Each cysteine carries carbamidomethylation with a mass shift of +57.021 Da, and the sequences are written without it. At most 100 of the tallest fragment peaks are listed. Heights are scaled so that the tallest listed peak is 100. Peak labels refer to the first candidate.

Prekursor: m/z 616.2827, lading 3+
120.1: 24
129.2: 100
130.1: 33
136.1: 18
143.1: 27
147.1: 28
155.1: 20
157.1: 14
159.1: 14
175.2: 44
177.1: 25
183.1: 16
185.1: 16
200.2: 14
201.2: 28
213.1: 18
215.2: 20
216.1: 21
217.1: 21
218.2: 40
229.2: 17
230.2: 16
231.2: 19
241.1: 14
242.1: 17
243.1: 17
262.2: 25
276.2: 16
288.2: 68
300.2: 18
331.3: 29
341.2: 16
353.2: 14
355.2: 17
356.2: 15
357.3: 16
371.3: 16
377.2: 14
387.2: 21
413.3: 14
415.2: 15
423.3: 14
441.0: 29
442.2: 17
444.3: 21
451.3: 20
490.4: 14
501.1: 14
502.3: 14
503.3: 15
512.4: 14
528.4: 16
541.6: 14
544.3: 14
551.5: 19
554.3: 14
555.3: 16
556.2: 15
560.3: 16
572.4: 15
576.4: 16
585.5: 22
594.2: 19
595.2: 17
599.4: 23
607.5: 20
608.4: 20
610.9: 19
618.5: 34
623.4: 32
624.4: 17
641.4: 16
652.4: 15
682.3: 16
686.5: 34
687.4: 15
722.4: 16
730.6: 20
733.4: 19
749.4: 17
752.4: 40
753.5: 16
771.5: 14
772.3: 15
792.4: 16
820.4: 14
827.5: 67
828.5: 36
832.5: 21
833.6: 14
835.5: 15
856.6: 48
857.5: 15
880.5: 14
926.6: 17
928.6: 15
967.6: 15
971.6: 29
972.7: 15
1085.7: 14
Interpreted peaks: F immonium = 120.1, Y immonium = 136.1, a2 = 155.1, y1 = 175.2, b2 = 183.1, b4 = 355.2, y3 = 451.3, b6-H2O = 594.2, y10²⁺ = 618.5, y5 = 623.4, y5 13C = 624.4, b12²⁺ = 641.4, y11²⁺ = 682.3, b7 = 749.4, y6 = 752.4, y6 13C = 753.5, b8 = 820.4, y7 = 880.5, b9 = 967.6
Proposed sequence: [Gln->pyro-Glu]-QAGDEQHAFKEGDLYR
ID confidence: 99%
PTMs: cyclisation to pyroglutamate on the N-terminus
Molecular formula: C80H115N23O28
Calculated monoisotopic mass: 1845.8282 Da
Error: -1.0 ppm
Intensity explained: 19%
Bond coverage: 12 of 15
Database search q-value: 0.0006
Protein match: PLAT domain-containing protein (A0A913XSV4)
Position in protein: 210-225
Neutral mass: 1845.826 Da
Order not fixed by the main ion series: Q1-A2, G3-D4, L14-Y15

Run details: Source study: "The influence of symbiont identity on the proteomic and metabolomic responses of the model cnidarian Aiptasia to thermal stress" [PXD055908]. The biological material was derived from Exaiptasia diaphana. The study asks how the identity of the dinoflagellate symbiont (native Breviolum minutum versus non-native Symbiodinium microadriaticum or Durusdinium trenchii) shapes the host proteome and metabolome response of the anemone Aiptasia to heat stress. Inoculated anemones were kept at control temperature or ramped to 32 °C, with 5 replicate jars per symbiont and temperature, and the host fraction was analysed. The sample: material: host tissue fraction (symbionts removed). Digest: trypsin. Which instrument and fragmentation? Orbitrap Fusion Lumos and HCD. The fragment scans are low resolution (about ±0.5 m/z).